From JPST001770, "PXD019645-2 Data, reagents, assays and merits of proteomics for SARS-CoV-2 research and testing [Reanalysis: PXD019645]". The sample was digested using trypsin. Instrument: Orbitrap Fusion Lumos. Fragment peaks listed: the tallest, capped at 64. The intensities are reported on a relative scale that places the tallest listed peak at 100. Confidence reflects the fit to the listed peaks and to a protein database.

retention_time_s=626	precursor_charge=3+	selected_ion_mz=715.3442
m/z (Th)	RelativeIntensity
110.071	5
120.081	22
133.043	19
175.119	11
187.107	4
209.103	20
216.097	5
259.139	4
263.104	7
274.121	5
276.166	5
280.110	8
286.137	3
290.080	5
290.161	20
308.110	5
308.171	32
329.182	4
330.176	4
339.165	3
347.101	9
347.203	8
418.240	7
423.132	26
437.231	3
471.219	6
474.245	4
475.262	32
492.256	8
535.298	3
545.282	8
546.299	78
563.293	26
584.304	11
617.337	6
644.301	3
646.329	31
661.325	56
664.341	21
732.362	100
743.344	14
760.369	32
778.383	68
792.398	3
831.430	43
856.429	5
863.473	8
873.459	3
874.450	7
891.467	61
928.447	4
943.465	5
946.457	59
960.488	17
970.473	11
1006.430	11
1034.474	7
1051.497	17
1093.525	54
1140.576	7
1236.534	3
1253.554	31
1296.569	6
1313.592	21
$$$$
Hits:
* HAVPSATNLC[Carbamidomethyl]FDVADAGAATR (confidence 0.99)
Mods: carbamidomethylation on C10 | Mass error: -0.4 ppm | Explained intensity: 89% | Bond coverage: 18 of 20 | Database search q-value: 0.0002 | Neutral mass: 2143.011 Da
Ion assignments: 175.119 y1, 276.166 y2, 347.203 y3, 418.240 y4, 475.262 y5, 546.299 y6, 661.325 y7, 732.362 y8, 831.430 y9, 946.457 y10, 1093.525 y11, 1253.554 y12, 209.103 b2, 308.171 b3, 492.256 b5, 563.293 b6, 664.341 b7, 778.383 b8, 891.467 b9, 1051.497 b10, 1313.592 b12, 259.139 y2-NH3, 330.176 y3-NH3, 644.301 y7-NH3, 928.447 y10-H2O, 1236.534 y12-NH3, 290.161 b3-H2O, 474.245 b5-H2O, 545.282 b6-H2O, 646.329 b7-H2O, 760.369 b8-H2O, 873.459 b9-H2O, 437.231 b9-H2O 2+, 1034.474 b10-NH3, 1296.569 b12-NH3, 535.298 a6, 863.473 a9, 216.097 internal-TN, 263.104 internal-FD, 274.121 internal-LC[Carbamidomethyl], 286.137 internal-DVA, 329.182 internal-TNL, 423.132 internal-C[Carbamidomethyl]FD, 471.219 internal-PSATN, 584.304 internal-PSATNL, 110.071 immonium H, 120.081 immonium F, 133.043 immonium C(cam)